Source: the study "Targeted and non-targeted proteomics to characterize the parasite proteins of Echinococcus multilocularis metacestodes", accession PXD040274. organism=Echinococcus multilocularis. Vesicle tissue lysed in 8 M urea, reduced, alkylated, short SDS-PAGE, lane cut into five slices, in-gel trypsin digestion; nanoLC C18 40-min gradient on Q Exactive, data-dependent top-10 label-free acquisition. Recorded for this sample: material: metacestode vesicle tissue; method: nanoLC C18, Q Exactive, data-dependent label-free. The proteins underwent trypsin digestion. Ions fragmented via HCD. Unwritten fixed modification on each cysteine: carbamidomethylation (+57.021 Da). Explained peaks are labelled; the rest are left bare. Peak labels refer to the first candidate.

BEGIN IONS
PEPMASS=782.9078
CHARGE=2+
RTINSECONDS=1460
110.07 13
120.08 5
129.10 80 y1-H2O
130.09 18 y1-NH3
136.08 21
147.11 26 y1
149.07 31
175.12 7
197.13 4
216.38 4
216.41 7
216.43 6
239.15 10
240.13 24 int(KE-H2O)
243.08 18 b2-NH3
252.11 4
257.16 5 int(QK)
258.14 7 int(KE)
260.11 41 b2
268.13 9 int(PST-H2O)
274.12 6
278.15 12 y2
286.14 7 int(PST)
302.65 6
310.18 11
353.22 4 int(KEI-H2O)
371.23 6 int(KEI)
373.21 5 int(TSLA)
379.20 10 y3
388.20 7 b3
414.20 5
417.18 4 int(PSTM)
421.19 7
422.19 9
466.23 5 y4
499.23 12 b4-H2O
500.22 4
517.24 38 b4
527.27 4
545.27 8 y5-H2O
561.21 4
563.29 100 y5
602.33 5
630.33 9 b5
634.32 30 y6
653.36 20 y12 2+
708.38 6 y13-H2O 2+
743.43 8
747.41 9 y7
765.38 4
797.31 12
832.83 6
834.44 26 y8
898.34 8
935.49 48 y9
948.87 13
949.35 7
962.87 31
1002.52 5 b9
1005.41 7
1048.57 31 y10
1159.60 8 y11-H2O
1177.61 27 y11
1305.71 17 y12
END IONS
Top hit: MQKEITSLAPSTMK, probability 99%
Molecular formula: C66H117N17O22S2
Monoisotopic mass: 1563.8001 Da
Bonds covered: 12 of 13
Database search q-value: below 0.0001
Order not shown by the fragments: M1-Q2